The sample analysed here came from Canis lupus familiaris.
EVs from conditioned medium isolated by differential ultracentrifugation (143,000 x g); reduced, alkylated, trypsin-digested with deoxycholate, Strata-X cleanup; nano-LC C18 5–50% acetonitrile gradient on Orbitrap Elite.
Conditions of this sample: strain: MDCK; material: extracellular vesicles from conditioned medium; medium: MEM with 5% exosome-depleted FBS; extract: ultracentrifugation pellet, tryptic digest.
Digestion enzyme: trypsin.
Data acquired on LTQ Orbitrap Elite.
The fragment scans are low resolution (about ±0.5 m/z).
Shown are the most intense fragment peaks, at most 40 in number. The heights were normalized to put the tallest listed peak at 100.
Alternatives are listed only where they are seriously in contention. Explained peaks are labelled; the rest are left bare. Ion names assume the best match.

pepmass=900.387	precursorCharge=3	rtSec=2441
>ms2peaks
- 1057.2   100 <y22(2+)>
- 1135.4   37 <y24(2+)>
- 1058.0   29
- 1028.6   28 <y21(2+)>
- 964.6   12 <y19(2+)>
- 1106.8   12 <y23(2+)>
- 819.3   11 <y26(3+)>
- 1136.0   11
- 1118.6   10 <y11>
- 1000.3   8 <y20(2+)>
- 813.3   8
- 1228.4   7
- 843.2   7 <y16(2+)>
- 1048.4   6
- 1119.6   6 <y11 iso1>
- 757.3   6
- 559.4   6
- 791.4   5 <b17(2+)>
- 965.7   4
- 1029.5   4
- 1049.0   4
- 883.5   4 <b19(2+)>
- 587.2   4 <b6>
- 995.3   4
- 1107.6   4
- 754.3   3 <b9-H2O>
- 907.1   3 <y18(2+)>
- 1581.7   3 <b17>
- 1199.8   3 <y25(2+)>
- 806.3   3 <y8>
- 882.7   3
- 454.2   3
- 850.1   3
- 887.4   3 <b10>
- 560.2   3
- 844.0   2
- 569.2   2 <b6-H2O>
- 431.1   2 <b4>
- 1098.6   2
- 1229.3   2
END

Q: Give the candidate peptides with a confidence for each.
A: DEGEGVGGADGAGDHQEPSQETGEATAK
Confidence: 0.99
Alternative assignments: -

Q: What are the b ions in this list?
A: b4, b6, b10, b17 and b19.

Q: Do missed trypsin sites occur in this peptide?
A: None present.